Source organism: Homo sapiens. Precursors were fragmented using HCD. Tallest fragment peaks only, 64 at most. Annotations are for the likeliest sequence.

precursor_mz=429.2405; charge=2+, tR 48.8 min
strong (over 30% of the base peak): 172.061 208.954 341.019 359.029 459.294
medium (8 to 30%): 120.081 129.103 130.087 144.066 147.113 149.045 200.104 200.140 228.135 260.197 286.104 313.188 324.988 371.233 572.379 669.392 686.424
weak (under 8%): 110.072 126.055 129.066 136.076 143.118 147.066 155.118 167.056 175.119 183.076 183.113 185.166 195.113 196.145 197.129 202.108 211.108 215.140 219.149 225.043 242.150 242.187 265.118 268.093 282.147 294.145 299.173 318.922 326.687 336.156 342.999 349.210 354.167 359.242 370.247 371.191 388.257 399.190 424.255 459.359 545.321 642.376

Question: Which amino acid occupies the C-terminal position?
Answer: That is lysine (K).

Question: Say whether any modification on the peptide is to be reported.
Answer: Yes, the following: acetylation on the N-terminus.

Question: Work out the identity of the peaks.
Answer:
m/z 129.103: y1-H2O
m/z 130.087: y1-NH3
m/z 144.066: a1
m/z 147.113: y1
m/z 172.061: b1
m/z 242.187: y2-H2O
m/z 260.197: y2
m/z 268.093: b2-H2O
m/z 286.104: b2
m/z 299.173: NIA internal
m/z 313.188: IAQ internal
m/z 370.247: y3-H2O
m/z 371.191: a3
m/z 371.233: y3-NH3
m/z 388.257: y3
m/z 399.190: b3
m/z 459.294: y4
m/z 572.379: y5
m/z 669.392: y6-NH3
m/z 686.424: y6

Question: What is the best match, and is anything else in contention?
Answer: [Acetyl]-ENIAQLK
Confidence: very high

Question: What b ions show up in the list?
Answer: b1, b2 and b3.

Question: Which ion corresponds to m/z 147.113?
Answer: m/z 147.113 is assigned as y1, that is, the last residue (K), charge 1+.

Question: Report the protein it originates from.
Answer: Guanylate-binding protein 7 (GBP7, Q8N8V2), residues 525 to 531 (shared; other genes: 1).

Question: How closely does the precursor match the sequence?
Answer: The computed m/z is 429.2400; the error is therefore +1.2 ppm.